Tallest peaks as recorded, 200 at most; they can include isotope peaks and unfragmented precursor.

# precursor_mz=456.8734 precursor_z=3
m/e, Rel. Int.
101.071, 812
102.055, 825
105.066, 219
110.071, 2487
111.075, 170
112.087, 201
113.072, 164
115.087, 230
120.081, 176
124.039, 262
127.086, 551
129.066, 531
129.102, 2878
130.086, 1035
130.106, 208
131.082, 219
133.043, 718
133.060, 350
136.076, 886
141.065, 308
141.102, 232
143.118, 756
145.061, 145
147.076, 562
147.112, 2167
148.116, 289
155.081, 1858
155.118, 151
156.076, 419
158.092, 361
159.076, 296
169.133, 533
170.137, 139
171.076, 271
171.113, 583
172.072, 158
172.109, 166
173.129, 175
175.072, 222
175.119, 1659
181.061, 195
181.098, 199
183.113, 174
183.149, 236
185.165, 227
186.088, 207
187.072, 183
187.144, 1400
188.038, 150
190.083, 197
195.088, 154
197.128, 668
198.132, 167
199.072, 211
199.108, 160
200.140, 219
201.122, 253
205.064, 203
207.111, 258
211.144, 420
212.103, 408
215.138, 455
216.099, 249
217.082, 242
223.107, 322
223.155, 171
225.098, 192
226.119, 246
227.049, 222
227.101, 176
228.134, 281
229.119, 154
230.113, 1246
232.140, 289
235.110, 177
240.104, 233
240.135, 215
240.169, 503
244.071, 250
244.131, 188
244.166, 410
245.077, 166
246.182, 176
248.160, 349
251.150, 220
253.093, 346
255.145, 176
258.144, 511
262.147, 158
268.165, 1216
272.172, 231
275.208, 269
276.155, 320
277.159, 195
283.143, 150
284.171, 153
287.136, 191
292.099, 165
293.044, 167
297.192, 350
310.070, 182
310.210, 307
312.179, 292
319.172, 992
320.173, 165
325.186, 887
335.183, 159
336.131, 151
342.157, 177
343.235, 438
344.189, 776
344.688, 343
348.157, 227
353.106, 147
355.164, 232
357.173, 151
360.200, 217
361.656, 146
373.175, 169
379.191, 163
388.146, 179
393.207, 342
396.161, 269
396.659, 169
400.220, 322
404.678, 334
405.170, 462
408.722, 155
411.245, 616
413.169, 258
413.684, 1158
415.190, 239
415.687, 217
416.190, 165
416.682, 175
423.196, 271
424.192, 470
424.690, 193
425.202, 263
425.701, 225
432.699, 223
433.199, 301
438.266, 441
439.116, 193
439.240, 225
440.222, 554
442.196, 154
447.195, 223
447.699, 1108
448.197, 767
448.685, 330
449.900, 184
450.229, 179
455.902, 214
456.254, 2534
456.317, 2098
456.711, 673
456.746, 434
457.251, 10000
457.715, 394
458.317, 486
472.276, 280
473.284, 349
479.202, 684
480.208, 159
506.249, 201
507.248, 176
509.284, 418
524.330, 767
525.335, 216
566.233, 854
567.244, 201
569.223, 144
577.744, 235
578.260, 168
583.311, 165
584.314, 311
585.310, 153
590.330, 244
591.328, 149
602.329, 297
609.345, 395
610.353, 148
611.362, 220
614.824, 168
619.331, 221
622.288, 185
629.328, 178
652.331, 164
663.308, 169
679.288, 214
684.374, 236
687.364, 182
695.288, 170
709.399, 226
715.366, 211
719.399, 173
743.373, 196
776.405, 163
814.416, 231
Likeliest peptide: TIKDESESC[Carbamidomethyl]GSR
Conf.: secure, 98%
Alternatives: nothing close
Mods: carbamidomethylation on C9; Chemical formula: C52H89N17O24S; Monoisotopic mass: 1367.5987 Da; Precursor mass error: -0.2 ppm; Matched intensity: 12%; Bonds covered: 7 of 11; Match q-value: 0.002; Precursor neutral mass: 1367.598 Da
Assigned peaks:
E immonium: 102.055
R-NH3 immonium: 112.087
C(cam) immonium: 133.043
y1-NH3: 158.092
y1: 175.119
a2: 187.144
b2-H2O: 197.128
b2-H2O+i: 198.132
b2: 215.138
y4^2: 240.104
y2: 262.147
y3: 319.172
y3+i: 320.173
b3: 343.235
y4: 479.202
y4+i: 480.208
y5: 566.233
y10-NH3^2: 569.223
y10^2: 577.744

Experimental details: Sample organism: Arabidopsis thaliana. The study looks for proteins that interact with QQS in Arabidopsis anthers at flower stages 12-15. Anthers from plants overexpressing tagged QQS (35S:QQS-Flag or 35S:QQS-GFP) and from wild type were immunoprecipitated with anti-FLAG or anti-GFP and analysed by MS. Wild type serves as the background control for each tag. The sample: material: anthers; time: flower stage 12-15; genotype: QQS overexpression (35S:QQS-Flag); extract: anti-FLAG immunoprecipitation. Enzyme: trypsin. Fragmentation was carried out by HCD, with LTQ as the instrument.